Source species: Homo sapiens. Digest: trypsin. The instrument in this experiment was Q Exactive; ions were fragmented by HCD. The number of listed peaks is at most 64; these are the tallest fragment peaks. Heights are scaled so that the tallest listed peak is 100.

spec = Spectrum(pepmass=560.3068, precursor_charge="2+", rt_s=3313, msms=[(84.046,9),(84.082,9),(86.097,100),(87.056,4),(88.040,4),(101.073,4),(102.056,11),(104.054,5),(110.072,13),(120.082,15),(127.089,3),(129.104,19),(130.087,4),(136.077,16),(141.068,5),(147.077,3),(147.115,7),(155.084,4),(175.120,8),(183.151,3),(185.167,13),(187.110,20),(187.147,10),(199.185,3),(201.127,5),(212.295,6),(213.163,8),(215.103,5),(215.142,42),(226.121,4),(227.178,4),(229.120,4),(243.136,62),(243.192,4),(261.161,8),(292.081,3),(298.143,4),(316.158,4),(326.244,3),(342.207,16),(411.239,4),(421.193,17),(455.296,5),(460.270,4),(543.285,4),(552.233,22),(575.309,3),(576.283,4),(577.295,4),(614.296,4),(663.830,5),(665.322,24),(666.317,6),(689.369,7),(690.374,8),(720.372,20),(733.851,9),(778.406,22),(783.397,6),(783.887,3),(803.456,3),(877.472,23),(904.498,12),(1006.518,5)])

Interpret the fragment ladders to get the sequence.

The uncharged mass of the precursor at m/z 560.3068 (2+) is 1118.599 Da.

y series from the C-terminal end, starting value H2O + H+ (19.018):
y1 147.115: +128.097 = K
y2 261.161: +114.046 = N
y3 421.193: +160.032 = C(+57.02)
y4 552.233: +131.040 = M
y5 665.322: +113.089 = L/I
y6 778.406: +113.084 = L/I
y7 877.472: +99.066 = V
y8 1006.518: +129.046 = E
Delta (MH+ - last y): 113.09 = L/I

b ladder, read from the N-terminal end, beginning with a proton (1.007):
b2 243.136: +242.129 = a gap consistent with E + L/I, or K + N
b3 342.207: +99.071 = V
b4 455.296: +113.089 = L/I

Peptide match LEVLLMC[Carbamidomethyl]NK; calc. mass 1118.583 Da. Caveat: nothing in these steps tells L from I.

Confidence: 0.99
Assignments:
y1	147.115
y2	261.161
y3	421.193
y4	552.233
y5	665.322
y6	778.406
y7	877.472
y8	1006.518
b2	243.136
b3	342.207
b4	455.296
y1-H2O	129.104
y1-NH3	130.087
a2	215.142
internal VL-CO	185.167
internal LL-CO	199.185
internal EV-CO	201.127
internal VL	213.163
internal LL	227.178
internal EV	229.120
internal MC[Carbamidomethyl]	292.081
imm E-H2O	84.046
imm K-NH3	84.082
imm L/I	86.097
imm N	87.056
imm E	102.056
imm M	104.054